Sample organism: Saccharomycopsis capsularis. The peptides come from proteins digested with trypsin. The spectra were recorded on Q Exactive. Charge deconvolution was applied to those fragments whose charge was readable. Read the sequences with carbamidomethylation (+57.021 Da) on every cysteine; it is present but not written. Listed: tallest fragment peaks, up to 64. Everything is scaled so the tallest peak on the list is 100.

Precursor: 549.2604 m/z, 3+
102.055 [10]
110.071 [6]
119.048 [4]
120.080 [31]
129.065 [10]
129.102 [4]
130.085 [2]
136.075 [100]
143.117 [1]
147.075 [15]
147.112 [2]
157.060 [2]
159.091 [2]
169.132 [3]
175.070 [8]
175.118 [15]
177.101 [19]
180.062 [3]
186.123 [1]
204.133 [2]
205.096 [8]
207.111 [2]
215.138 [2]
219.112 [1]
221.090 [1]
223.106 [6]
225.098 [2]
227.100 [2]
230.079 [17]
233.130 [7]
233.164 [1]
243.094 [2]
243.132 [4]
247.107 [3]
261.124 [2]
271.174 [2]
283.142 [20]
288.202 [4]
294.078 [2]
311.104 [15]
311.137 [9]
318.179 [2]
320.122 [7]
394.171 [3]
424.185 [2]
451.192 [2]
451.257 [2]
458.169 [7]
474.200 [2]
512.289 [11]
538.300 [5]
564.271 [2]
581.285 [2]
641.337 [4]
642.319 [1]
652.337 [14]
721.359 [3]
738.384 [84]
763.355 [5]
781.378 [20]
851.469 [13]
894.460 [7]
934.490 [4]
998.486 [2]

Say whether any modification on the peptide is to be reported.
Yes, this peptide has oxidation on M6.

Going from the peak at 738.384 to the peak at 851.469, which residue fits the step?
gap=113.085; residue=leucine or isoleucine (L/I); residue mass=113.084

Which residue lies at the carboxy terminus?
Residue: arginine (R).

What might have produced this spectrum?
SSYFYM[Oxidation]IPESHIR (prob. 99%)

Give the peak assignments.
- 102.055: imm(E)
- 110.071: imm(H)
- 120.080: imm(F)
- 136.075: imm(Y)
- 147.075: a_2
- 157.060: b_2-H2O
- 175.070: b_2
- 175.118: y_1
- 225.098: int. SH
- 227.100: int. PE
- 233.130: int. M[Oxidation]I-CO
- 261.124: int. M[Oxidation]I
- 271.174: y_2-NH3
- 283.142: int. YF-CO
- 288.202: y_2
- 311.104: int. YM[Oxidation]
- 311.137: int. YF
- 320.122: b_3-H2O
- 424.185: int. YM[Oxidation]I
- 451.192: int. PESH
- 458.169: int. FYM[Oxidation]
- 474.200: int. YFY
- 512.289: y_4
- 564.271: int. PESHI
- 581.285: y_9 2+
- 641.337: y_5
- 721.359: y_6-NH3
- 738.384: y_6
- 851.469: y_7